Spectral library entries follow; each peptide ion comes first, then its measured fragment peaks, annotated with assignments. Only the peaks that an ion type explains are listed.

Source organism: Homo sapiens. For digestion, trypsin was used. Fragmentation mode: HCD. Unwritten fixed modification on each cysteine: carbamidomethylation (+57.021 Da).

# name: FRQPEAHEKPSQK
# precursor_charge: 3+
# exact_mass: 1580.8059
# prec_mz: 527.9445
110.072: 43 = immonium H; 120.082: 12 = immonium F; 129.103: 67 = y1-H2O; 130.087: 26 = y1-NH3; 147.114: 23 = y1; 181.110: 8 = int(AH-CO); 209.106: 24 = int(AH); 257.162: 8 = y2-H2O;
258.146: 16 = y2-NH3; 267.111: 10 = int(HE); 287.152: 35 = b2-NH3; 295.142: 10 = int(PSQ-H2O); 304.179: 35 = b2; 313.153: 11 = int(PSQ); 338.148: 12 = int(EAH); 362.204: 8 = y3;
432.238: 35 = b3; 433.721: 21 = b7^2; 441.249: 19 = y4-H2O; 442.235: 12 = y4-NH3; 459.259: 50 = y4; 462.751: 12 = y8^2; 498.242: 21 = b8^2; 562.290: 9 = b9^2;
587.355: 21 = y5; 630.340: 28 = a5; 658.335: 100 = b5; 698.389: 15 = y6-H2O; 701.378: 26 = a6; 716.399: 23 = y6; 729.372: 80 = b6; 838.441: 7 = a7;
866.433: 25 = b7; 995.480: 17 = b8; 1123.574: 15 = b9
Est. probability: 0.99

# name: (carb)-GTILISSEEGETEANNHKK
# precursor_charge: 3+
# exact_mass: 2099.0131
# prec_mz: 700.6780
129.102: 20 = y1-H2O; 147.113: 29 = y1; 184.072: 20 = b2-H2O; 199.181: 32 = int(IL-CO); 202.082: 46 = b2; 227.176: 21 = int(IL); 287.171: 21 = a3; 297.156: 74 = b3-H2O;
315.167: 100 = b3; 428.250: 35 = b4; 711.392: 20 = y6; 736.835: 16 = y13^2; 771.342: 13 = y14-H2O^2; 780.351: 40 = y14^2; 836.894: 30 = y15^2; 840.427: 15 = y7;
893.432: 18 = y16^2; 941.481: 40 = y8; 1127.545: 48 = y10; 1256.588: 24 = y11; 1559.696: 16 = y14
Est. probability: 0.99

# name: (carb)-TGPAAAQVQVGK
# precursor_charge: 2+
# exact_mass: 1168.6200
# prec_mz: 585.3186
84.045: 33 = immonium Q-NH3; 84.081: 38 = immonium K-NH3; 101.071: 25 = immonium Q; 129.102: 100 = y1-H2O; 130.087: 13 = y1-NH3; 147.113: 18 = y1; 204.134: 38 = y2; 226.118: 18 = int(GPA);
299.135: 13 = b3; 303.203: 16 = y3; 370.172: 21 = b4; 431.262: 14 = y4; 484.780: 39 = y10^2; 530.331: 16 = y5; 658.390: 21 = y6; 729.427: 71 = y7;
800.464: 51 = y8; 871.505: 23 = y9
Est. probability: 0.99

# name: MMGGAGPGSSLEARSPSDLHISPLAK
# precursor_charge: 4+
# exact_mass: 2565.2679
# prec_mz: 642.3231
235.093: 89 = a2; 245.077: 22 = b2-H2O; 263.088: 31 = b2; 383.235: 32 = y7^2; 428.288: 37 = y4; 439.776: 24 = y8^2; 515.320: 47 = y5; 628.404: 41 = y6;
688.037: 100 = y20^3; 707.044: 99 = y21^3; 730.721: 21 = y22^3; 765.458: 23 = y7; 768.734: 43 = y24^3; 810.945: 25 = y15^2; 910.995: 45 = y17^2; 954.514: 24 = y18^2;
983.024: 59 = y19^2; 1031.552: 59 = y20^2; 1032.050: 90 = y20^2+i; 1060.068: 28 = y21^2
Est. probability: 0.99